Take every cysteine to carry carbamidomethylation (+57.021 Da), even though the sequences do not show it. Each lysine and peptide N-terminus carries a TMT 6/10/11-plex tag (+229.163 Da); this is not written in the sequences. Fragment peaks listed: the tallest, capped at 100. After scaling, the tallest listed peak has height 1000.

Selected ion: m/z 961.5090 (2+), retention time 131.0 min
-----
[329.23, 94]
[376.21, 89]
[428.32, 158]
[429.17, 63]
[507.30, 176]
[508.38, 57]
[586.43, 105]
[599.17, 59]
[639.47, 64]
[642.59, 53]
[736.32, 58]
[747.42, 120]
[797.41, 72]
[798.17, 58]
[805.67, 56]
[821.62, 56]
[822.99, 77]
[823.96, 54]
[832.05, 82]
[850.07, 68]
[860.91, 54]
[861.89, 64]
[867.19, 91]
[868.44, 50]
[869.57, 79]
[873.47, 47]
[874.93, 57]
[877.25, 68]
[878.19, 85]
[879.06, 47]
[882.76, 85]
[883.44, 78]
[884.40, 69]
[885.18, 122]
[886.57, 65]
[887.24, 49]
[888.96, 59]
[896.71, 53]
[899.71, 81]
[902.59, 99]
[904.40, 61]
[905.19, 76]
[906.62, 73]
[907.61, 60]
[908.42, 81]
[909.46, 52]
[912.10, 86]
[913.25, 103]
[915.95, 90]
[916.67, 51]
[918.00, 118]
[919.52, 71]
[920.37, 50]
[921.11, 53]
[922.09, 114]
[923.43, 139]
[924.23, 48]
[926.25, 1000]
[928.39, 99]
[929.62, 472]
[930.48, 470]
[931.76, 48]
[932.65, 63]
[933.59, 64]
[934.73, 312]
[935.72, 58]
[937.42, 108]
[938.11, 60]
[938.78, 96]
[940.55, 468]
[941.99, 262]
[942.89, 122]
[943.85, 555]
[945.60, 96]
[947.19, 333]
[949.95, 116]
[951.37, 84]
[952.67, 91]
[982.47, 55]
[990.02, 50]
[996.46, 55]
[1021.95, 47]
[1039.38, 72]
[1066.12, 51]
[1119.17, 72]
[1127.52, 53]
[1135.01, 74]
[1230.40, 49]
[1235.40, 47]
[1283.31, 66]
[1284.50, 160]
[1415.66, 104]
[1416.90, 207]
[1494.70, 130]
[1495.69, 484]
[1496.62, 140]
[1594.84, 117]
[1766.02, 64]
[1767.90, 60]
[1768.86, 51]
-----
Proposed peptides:
1) VVPNPFSESGGDMK (fairly high, 90%)
Molecular formula: C79[13C]8H138N18[15N]2O26S | Monoisotopic mass: 1921.0021 Da | Intensity explained: 10% | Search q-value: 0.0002 | From protein: DNA ligase 3 (LIG3, P49916) | Residues: 122-135 | Protein's organism: Homo sapiens | Measured neutral mass: 1921.003 Da
Peak labels:
329.23: b1+
376.21: y1+
428.32: b2+
429.17: b2+ isotope
507.30: y2+ or b3-H2O+
639.47: b4+
797.41: y13++
883.44: b6+
1039.38: y8+
1415.66: b12+
1494.70: y12+

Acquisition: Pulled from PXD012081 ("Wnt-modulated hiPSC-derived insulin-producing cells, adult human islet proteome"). The sample was sourced from Homo sapiens. Experimental condition: run type: fraction series; material: hiPSC-derived pancreatic endocrine cells and adult pancreatic islets (mixed in TMT pool); extract: basic pH reversed-phase peptide fraction. The digesting enzyme was trypsin. Mass spectrometer Orbitrap Fusion, fragmentation CID. MS2 resolution: low (0.5 m/z tolerance).